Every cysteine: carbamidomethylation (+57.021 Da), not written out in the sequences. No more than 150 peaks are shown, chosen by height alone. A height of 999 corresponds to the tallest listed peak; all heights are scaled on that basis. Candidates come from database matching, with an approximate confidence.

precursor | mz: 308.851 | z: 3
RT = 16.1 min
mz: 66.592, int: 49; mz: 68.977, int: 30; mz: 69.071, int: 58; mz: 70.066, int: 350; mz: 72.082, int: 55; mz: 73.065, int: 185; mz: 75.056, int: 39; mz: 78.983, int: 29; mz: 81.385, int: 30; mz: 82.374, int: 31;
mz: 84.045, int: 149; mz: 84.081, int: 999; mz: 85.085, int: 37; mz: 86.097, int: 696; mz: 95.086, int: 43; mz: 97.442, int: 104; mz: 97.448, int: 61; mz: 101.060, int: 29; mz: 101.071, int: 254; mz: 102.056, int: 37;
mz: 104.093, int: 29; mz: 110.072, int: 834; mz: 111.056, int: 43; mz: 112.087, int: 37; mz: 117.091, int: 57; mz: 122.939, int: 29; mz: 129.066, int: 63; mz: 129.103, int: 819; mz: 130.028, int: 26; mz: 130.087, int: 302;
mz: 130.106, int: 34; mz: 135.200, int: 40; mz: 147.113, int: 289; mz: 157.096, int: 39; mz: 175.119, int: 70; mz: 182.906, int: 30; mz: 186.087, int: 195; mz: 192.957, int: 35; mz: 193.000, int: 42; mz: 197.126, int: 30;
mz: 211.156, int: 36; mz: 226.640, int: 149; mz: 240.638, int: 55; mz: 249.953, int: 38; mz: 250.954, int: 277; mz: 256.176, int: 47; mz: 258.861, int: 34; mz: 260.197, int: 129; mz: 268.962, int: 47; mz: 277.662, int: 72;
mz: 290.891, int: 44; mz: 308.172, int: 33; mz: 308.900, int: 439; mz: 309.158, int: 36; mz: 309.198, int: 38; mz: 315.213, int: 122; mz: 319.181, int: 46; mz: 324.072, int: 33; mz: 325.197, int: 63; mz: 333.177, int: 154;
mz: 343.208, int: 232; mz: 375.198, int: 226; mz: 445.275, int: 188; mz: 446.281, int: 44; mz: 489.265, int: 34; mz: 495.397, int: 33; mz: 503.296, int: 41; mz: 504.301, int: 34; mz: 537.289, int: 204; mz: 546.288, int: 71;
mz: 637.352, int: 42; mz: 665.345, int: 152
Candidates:
#1 RVSHGQIK (prob. 0.99)
Modifications: none | Elemental formula: C39H69N15O11 | Calculated monoisotopic mass: 923.5301 Da | Cleavages seen: 6 of 7 | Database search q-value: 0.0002 | Measured neutral mass: 923.531 Da | Residues whose order the peaks leave open: R1-V2
Fragment assignments: 147.113 is y1 | 260.197 is y2 | 445.275 is y4 | 256.176 is b2 | 343.208 is b3 | 240.638 is b4^2 | 537.289 is b5 | 665.345 is b6 | 333.177 is b6^2 | 129.103 is y1-H2O | 130.087 is y1-NH3 | 325.197 is b3-H2O | 315.213 is a3 | 637.352 is a6 | 72.082 is V immonium | 84.045 is Q-NH3 immonium | 84.081 is K-NH3 immonium | 86.097 is L/I immonium | 101.071 is Q immonium | 110.072 is H immonium | 112.087 is R-NH3 immonium | 85.085 is K-NH3 immonium iso1 | 130.106 is y1-H2O iso1 | 446.281 is y4 iso1

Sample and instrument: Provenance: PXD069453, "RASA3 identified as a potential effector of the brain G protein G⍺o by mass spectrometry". The sample derives from Mus musculus. Recorded for this sample: material: whole brain lysate immunoprecipitate; treatment: anti-Gαo IP, GDP; dose: 100 µM nucleotide; extract: gel plug in-gel tryptic digest. The protein sample was treated with trypsin for digestion. Acquisition: HCD on Q Exactive Plus.